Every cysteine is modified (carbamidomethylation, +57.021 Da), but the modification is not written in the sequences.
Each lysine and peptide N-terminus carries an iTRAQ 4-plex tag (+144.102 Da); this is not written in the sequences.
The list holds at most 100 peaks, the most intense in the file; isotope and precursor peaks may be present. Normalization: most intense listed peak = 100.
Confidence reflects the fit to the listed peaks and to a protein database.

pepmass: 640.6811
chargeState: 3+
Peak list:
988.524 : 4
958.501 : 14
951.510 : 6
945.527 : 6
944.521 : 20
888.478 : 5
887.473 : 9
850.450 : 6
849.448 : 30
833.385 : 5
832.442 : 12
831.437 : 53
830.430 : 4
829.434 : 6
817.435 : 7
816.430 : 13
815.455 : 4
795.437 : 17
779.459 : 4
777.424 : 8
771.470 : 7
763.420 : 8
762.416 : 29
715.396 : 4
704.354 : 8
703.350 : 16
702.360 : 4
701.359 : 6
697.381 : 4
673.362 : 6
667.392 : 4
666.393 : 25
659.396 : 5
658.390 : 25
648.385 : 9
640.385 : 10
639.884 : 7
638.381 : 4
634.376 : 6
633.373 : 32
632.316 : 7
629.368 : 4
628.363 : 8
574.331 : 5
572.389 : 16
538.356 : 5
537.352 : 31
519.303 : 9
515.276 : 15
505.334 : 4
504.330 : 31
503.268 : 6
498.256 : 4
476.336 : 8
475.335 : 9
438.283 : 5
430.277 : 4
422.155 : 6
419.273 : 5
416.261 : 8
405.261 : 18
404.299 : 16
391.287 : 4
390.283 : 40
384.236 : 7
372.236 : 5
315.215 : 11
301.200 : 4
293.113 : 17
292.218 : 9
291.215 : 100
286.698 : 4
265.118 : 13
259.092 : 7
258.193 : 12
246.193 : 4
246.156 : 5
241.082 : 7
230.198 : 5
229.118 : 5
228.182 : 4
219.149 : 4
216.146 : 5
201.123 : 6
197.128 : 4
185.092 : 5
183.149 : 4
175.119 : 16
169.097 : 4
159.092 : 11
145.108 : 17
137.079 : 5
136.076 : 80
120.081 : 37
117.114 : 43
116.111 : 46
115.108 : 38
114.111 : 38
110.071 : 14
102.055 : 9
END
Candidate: IFVEESIYEEFVK - high, 99%
Formula: C86[13C]6H138N16[15N]2O26 | Precursor error: +2.2 ppm | Source protein: Retinal dehydrogenase 2 (Aldh1a2, Q62148) | Location: 326-338 | Species: Mus musculus | Precursor neutral mass: 1919.021 Da | Residues the ladder does not order: none
Fragment ions: y1+ at 291.22, y2+ at 390.28, y3+ at 537.35, y4+ at 666.39, y5+ at 795.44, y6+ at 958.50, b1+ at 258.19, b2+ at 405.26, b3+ at 504.33, b4+ at 633.37, b5+ at 762.42, b6+ at 849.45, y4-H2O+ at 648.39, y5-H2O+ at 777.42, b6-H2O+ at 831.44, b7-H2O+ at 944.52, a1+ at 230.20, internal-SI at 201.12, internal-VE at 229.12, internal-EE-H2O at 241.08, internal-EE at 259.09, internal-YE-CO at 265.12, internal-YE at 293.11, internal-YEE at 422.16, Imm-E at 102.06, Imm-F at 120.08, Imm-Y at 136.08, intact tag at 145.11, reporter ion at 114.11, reporter ion at 115.11, reporter ion at 116.11, reporter ion at 117.11, Imm-Y isotope at 137.08, y1+ isotope at 292.22, y2+ isotope at 391.29, b3+ isotope at 505.33, y3+ isotope at 538.36, b4+ isotope at 634.38, y4+ isotope at 667.39, b5+ isotope at 763.42, b6-H2O+ isotope at 832.44, b6+ isotope at 850.45, b7-H2O+ isotope at 945.53

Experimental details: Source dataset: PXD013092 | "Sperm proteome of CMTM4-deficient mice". The sample was prepared from Mus musculus. Experimental condition: material: sperm; itraq mix: Cmtm4 knockout and wild type. Protease used: trypsin. The peptides were measured on Q Exactive.